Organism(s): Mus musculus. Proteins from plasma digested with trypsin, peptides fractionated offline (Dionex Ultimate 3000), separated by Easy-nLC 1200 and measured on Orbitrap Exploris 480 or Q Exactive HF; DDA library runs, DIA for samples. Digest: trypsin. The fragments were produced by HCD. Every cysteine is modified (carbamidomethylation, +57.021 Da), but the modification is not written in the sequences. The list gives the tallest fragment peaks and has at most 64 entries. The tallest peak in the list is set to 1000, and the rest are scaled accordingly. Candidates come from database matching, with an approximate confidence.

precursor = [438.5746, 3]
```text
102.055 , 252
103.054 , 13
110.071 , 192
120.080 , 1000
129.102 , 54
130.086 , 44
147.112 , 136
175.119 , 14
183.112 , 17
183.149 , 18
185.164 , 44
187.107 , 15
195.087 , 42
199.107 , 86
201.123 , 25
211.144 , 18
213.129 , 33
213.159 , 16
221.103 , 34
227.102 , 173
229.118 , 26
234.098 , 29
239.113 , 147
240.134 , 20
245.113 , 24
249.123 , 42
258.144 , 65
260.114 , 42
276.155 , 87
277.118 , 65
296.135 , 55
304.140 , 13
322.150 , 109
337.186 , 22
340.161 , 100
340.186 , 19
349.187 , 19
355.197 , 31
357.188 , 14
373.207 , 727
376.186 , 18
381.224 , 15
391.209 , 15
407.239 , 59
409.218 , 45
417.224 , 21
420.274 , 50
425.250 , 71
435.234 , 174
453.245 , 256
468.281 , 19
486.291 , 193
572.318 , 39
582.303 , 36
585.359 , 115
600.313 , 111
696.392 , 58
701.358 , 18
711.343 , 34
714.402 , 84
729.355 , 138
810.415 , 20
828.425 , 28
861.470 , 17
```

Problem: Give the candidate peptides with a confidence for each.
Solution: HTTIFEVLPEK (confidence 99%)

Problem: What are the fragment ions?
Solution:
mz,ion
147.11,y1 +K
276.16,y2 +E
373.21,y3 +P
187.11,y3++
486.29,y4 +L
585.36,y5 +V
714.40,y6 +E
861.47,y7 +F
239.11,b2 +HT
340.16,b3 +T
453.25,b4 +I
600.31,b5 +F
729.36,b6 +E
828.43,b7 +V
129.10,y1-H2O
130.09,y1-NH3
258.14,y2-H2O
355.20,y3-H2O
468.28,y4-H2O
696.39,y6-H2O
221.10,b2-H2O
322.15,b3-H2O
435.23,b4-H2O
582.30,b5-H2O
711.34,b6-H2O
810.42,b7-H2O
425.25,a4
572.32,a5
701.36,a6
183.15,LP-CO internal
185.16,VL-CO internal
199.11,PE-CO internal
201.12,EV-CO internal
211.14,LP internal
213.16,VL internal
227.10,PE internal
229.12,EV internal
249.12,FE-CO internal
277.12,FE internal
340.19,LPE internal
376.19,FEV internal
102.06,imm. E
110.07,imm. H
120.08,imm. F

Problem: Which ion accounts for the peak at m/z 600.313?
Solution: Identity of m/z 600.313: b5 - the first 5 residues (HTTIF), charge 1+.

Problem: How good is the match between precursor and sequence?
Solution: The error is -0.6 ppm, given a calculated m/z of 438.5748.

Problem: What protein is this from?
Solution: Serotransferrin (Tf, Q921I1), residues 226 to 236 (not unique: other genes encoding it, 1).